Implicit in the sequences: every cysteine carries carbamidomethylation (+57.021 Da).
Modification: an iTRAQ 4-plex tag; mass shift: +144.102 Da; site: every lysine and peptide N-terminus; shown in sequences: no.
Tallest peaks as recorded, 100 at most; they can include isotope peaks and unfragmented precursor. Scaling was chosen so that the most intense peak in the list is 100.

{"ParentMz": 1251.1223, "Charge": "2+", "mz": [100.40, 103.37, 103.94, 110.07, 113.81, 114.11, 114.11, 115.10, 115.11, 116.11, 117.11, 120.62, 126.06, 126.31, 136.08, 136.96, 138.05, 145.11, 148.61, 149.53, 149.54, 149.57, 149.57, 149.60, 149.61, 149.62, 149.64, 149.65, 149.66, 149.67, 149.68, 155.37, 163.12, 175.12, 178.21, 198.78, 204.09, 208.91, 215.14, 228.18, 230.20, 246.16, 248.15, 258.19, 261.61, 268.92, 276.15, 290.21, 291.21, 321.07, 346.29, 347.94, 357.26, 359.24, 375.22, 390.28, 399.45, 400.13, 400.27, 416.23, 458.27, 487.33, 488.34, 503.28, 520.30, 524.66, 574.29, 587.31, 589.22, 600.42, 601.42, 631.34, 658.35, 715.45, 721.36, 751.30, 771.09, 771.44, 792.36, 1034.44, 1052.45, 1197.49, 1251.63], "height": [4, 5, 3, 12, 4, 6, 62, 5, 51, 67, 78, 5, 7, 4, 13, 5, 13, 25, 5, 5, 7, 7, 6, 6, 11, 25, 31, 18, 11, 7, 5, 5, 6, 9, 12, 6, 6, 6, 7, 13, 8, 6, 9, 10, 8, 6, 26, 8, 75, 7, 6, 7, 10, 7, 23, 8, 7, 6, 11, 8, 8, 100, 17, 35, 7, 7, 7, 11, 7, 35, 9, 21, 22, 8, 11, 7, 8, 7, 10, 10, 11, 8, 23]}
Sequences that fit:
1. MVQQCCTYVEEITDLPVK	0.99
Molecular formula: C102[13C]6H177N25[15N]2O34S3 | Monoisotopic mass: 2500.2255 Da | Species: Mus musculus | Measured neutral mass: 2500.230 Da | Residues the ladder does not order: C5-T7, Y8-T13
Fragment ions: 487.33 [y3]; 117.11 [tag reporter]; 291.21 [y1]; 116.11 [tag reporter]; 114.11 [tag reporter]; 115.11 [tag reporter]; 503.28 [b3]; 600.42 [y4]; 276.15 [b1]; 145.11 [tag ion]; 375.22 [b2]; 631.34 [b4]; 488.34 [y3+i]; 136.08 [Imm-Y]; 1052.45 [b7]; 1034.44 [b7-H2O]; 601.42 [y4+i]; 248.15 [a1]; 715.45 [y5]; 390.28 [y2]; 1197.49 [b8-H2O]; 321.07 [internal-CC]; 215.14 [internal-IT]; 114.11 [tag reporter]; 115.10 [tag reporter]

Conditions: The sample was taken from Mus musculus. Enzymatic digestion was performed using trypsin. Measurements were performed with Q Exactive as the instrument.